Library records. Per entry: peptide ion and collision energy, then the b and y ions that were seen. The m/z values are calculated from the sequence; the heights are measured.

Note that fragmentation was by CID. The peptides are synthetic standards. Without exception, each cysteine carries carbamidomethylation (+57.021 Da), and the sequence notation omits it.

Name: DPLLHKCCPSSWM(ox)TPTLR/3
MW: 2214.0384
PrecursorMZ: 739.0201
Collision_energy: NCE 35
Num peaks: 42
288.203 2 y2
288.661 2 b5++
294.179 4 y5++
326.171 14 b3
389.251 9 y3
439.255 12 b4
460.737 9 y7++
486.303 30 y4
504.253 18 y8++
512.739 9 b8++
547.769 15 y9++
561.265 11 b9++
576.314 19 b5
587.351 39 y5
596.295 35 y10++
604.781 23 b10++
648.297 22 b11++
676.310 19 y11++
704.409 34 b6
734.387 4 y6
756.326 10 y12++
820.373 54 y13++
864.440 20 b7
865.378 18 b14++
888.903 100 y14++
913.905 8 b15++
920.466 28 y7
945.445 52 y15++
964.429 23 b16++
1001.987 11 y16++
1007.498 28 y8
1020.971 10 b17++
1024.470 17 b8
1050.513 5 y17++
1094.530 7 y9
1121.523 6 b9
1191.583 12 y10
1208.555 2 b10
1295.587 4 b11
1351.613 4 y11
1481.666 1 b12
1511.644 2 y12

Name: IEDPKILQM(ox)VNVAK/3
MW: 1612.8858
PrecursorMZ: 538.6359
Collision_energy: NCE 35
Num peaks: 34
159.113 1 y3++
216.134 1 y4++
218.150 1 y2
243.134 12 b2
292.158 1 b5++
317.218 1 y3
339.186 1 y6++
358.161 5 b3
403.215 1 y7++
405.242 1 b7++
431.261 1 y4
455.214 1 b4
459.758 1 y8++
469.271 1 b8++
516.299 1 y9++
530.330 3 y5
542.789 1 b9++
580.347 2 y10++
583.309 1 b5
592.323 1 b10++
628.873 46 y11++
649.345 1 b11++
686.387 100 y12++
696.393 1 b6
698.879 2 b12++
734.397 1 b13++
750.908 32 y13++
805.424 1 y7
809.477 1 b7
918.508 1 y8
937.535 1 b8
1031.592 1 y9
1084.571 1 b9
1297.682 1 b11

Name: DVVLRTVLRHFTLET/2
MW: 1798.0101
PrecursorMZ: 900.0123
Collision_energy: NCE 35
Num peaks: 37
314.171 2 b3
362.192 1 y3
392.240 1 b7++
427.255 1 b4
452.238 1 y7++
463.240 1 y4
526.832 2 b9++
558.314 1 y9++
583.356 3 b5
595.362 3 b10++
610.308 1 y5
668.896 3 b11++
684.404 3 b6
686.888 2 y11++
719.420 1 b12++
743.430 3 y12++
747.367 7 y6
775.962 6 b13++
783.472 12 b7
792.965 6 y13++
840.483 75 b14++
842.499 100 y14++
896.556 1 b8
903.468 1 y7
1016.552 3 y8
1052.657 6 b9
1115.621 3 y9
1189.716 1 b10
1216.668 8 y10
1336.785 1 b11
1372.770 1 y11
1437.833 1 b12
1485.854 1 y12
1550.917 1 b13
1584.922 1 y13
1679.959 1 b14
1683.990 1 y14

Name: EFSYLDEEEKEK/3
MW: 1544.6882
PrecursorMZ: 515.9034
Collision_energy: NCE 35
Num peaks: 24
147.113 1 y1
202.629 1 y3++
267.150 1 y4++
276.155 2 y2
277.118 1 b2
364.150 1 b3
396.193 26 y6++
404.250 3 y3
453.706 100 y7++
510.248 86 y8++
533.293 2 y4
591.780 49 y9++
635.296 68 y10++
635.777 79 b10++
640.298 1 b5
662.336 4 y5
700.299 1 b11++
708.830 1 y11++
755.325 1 b6
791.378 6 y6
884.367 1 b7
906.405 1 y7
1013.410 1 b8
1019.489 1 y8

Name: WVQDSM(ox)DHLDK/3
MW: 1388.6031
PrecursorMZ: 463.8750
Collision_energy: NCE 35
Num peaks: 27
131.574 1 y2++
147.113 2 y1
188.116 1 y3++
256.645 3 y4++
262.140 3 y2
286.155 23 b2
314.158 2 y5++
375.224 3 y3
387.676 6 y6++
414.214 4 b3
431.192 31 y7++
488.706 41 y8++
508.201 1 b8++
512.283 15 y4
529.241 3 b4
552.735 100 y9++
564.743 1 b9++
602.269 42 y10++
616.273 2 b5
627.310 3 y5
763.308 1 b6
774.345 1 y6
861.377 3 y7
878.335 1 b7
976.404 4 y8
1104.463 1 y9
1128.478 1 b9

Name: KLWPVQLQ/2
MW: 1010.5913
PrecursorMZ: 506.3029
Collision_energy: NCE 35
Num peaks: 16
147.076 2 y1
242.186 7 b2
260.160 14 y2
263.163 1 b4++
376.726 1 b6++
388.219 5 y3
428.266 88 b3
433.268 4 b7++
487.287 4 y4
525.318 1 b4
584.340 100 y5
624.387 8 b5
752.445 26 b6
770.420 13 y6
865.529 22 b7
883.504 1 y7

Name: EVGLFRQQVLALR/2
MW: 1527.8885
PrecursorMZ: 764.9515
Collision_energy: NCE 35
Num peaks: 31
229.118 1 b2
286.140 1 b3
288.203 2 y2
359.240 4 y3
399.224 1 b4
414.259 1 y7++
472.324 6 y4
479.759 1 b8++
492.309 1 y8++
529.293 2 b9++
546.292 1 b5
565.843 2 y9++
571.393 7 y5
585.835 1 b10++
621.354 2 b11++
622.385 2 y10++
650.896 5 y11++
699.451 9 y6
700.430 100 y12++
702.393 7 b6
827.510 15 y7
830.452 2 b7
958.510 4 b8
983.611 1 y8
1057.579 7 b9
1130.679 1 y9
1170.663 7 b10
1241.700 7 b11
1243.763 1 y10
1300.785 1 y11
1354.784 17 b12

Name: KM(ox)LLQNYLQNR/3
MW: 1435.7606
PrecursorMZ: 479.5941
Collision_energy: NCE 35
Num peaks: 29
138.572 1 b2++
145.085 1 y2++
175.119 2 y1
195.114 1 b3++
209.114 2 y3++
251.657 1 b4++
265.656 9 y4++
276.138 1 b2
289.162 10 y2
372.707 10 b6++
389.222 4 b3
417.220 72 y3
454.239 77 b7++
468.238 19 y7++
502.306 29 b4
510.781 35 b8++
524.780 3 y8++
530.305 100 y4
574.810 8 b9++
581.322 2 y9++
630.364 9 b5
654.840 2 y10++
693.368 10 y5
744.407 14 b6
807.411 9 y6
907.471 8 b7
935.469 1 y7
1020.555 1 b8
1048.553 1 y8

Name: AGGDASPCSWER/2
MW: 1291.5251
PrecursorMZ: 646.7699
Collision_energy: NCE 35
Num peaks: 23
186.087 1 b3
301.114 7 b4
304.162 3 y2
372.151 8 b5
417.682 3 y6++
459.183 16 b6
461.198 2 y7++
490.241 4 y3
554.230 1 y9++
556.236 1 b7
577.273 6 y4
582.741 5 y10++
611.251 4 y11++
716.267 3 b8
737.304 2 y5
803.299 2 b9
834.356 100 y6
921.388 37 y7
989.378 2 b10
992.425 9 y8
1107.452 1 y9
1118.421 3 b11
1164.474 1 y10

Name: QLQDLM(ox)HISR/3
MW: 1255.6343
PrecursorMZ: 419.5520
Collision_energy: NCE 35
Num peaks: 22
175.119 3 y1
188.121 1 y3++
242.150 3 b2
256.651 6 y4++
262.151 4 y2
330.168 13 y5++
370.208 1 b3
375.235 5 y3
386.710 43 y6++
444.224 100 y7++
485.235 2 b4
498.253 2 b8++
508.253 21 y8++
512.294 6 y4
541.769 1 b9++
564.795 3 y9++
598.320 1 b5
659.329 3 y5
745.355 1 b6
772.413 1 y6
882.414 1 b7
887.440 1 y7

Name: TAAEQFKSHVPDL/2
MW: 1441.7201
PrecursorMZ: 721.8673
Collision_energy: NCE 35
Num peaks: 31
244.129 1 b3
247.129 2 y2
334.174 1 y6++
344.182 45 y3
373.172 2 b4
398.222 1 y7++
432.217 1 b8++
443.250 6 y4
500.746 5 b9++
501.230 4 b5
535.785 2 y9++
550.280 10 b10++
580.309 2 y5
598.807 5 b11++
600.306 4 y10++
635.825 7 y11++
648.299 8 b6
656.320 34 b12++
667.341 4 y6
671.344 2 y12++
776.394 1 b7
795.436 5 y7
863.426 2 b8
942.504 7 y8
1000.485 11 b9
1070.563 4 y9
1099.553 100 b10
1196.606 1 b11
1199.605 1 y10
1270.643 1 y11
1311.633 1 b12

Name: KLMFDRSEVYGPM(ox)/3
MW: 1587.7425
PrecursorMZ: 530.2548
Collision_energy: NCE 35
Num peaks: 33
166.053 14 y1
187.117 1 b3++
242.186 4 b2
263.106 28 y2
318.165 1 b5++
320.127 16 y3
373.227 3 b3
396.215 2 b6++
477.721 3 y8++
483.191 15 y4
504.253 12 b8++
520.295 25 b4
535.235 2 y9++
553.787 27 b9++
582.259 7 y5
608.769 6 y10++
635.318 65 b10++
635.322 65 b5
663.829 74 b11++
674.289 11 y11++
711.302 25 y6
712.356 100 b12++
730.831 20 y12++
791.423 2 b6
798.334 7 y7
878.455 1 b7
954.435 1 y8
1007.498 1 b8
1069.462 1 y9
1106.566 1 b9
1216.530 1 y10
1269.630 1 b10
1326.651 1 b11

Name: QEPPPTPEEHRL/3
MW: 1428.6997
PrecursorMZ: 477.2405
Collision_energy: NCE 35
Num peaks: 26
213.135 3 y3++
258.108 7 b2
277.656 2 y4++
288.203 1 y2
342.177 1 y5++
355.161 1 b3
390.704 46 y6++
425.262 5 y3
441.227 6 y7++
452.214 1 b4
489.754 8 y8++
538.280 32 y9++
549.267 1 b5
554.305 5 y4
571.759 1 b10++
586.807 100 y10++
649.810 2 b11++
650.314 4 b6
651.328 1 y11++
683.347 3 y5
747.367 1 b7
780.400 13 y6
876.410 1 b8
881.448 1 y7
978.500 1 y8
1005.452 1 b9